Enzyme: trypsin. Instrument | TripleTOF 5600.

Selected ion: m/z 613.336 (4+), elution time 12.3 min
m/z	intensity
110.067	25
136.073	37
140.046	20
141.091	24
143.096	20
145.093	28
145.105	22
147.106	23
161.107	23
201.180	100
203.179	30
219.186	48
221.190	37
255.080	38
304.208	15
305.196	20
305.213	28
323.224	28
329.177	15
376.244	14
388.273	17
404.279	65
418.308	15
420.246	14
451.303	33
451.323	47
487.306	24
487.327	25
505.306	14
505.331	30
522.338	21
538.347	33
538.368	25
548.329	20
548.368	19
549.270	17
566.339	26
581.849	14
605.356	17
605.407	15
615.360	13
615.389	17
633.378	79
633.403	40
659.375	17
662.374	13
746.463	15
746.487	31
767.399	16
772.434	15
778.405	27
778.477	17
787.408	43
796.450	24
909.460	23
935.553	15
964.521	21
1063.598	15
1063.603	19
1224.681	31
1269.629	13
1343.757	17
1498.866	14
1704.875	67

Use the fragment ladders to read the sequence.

With a charge of 4+, the precursor at m/z 613.336 amounts to 2449.315 Da as a neutral molecule.

Take water plus a proton (19.018) as the start and read the y series from the C-terminus:
y1 451.323: +432.305 = K(+304.21)
y2 538.347: +87.024 = S
y4 796.450: +258.103 = perhaps E + E
y? 1704.875: +908.425 = an unassigned stretch
Subtract the last y ion from the whole peptide (MH+): 745.45 = an unassigned stretch

b ladder, starting at 1.007 for a proton, read from the N-terminus:
b1 404.279: +403.272 = V with the terminal +304.21
b2 505.331: +101.052 = T
b3 633.378: +128.047 = Q
b4 746.463: +113.085 = L/I

These singly charged ions give only part of the sequence: [iTRAQ8plex]-VTQL<908.425><258.103>SK[iTRAQ8plex]. Read L as L or I.

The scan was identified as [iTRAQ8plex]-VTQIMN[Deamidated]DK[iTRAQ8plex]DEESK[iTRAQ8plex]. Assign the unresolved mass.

908.425: MN[Deamidated]DK[iTRAQ8plex]D, 908.422 by calculation
258.103: EE, 258.085 by calculation
Peptide mass: 2449.314 Da (calculated).

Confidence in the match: good
Annotation:
ion	m/z
whole tag	305.213
b1	404.279
y1	451.323
b2-H2O	487.327
b2	505.331
y2	538.347
b3	633.378
b4	746.463
y8-H2O^2+	778.405
y8^2+	787.408
y4	796.450
y10^2+	909.460
y6	1343.757
y9	1704.875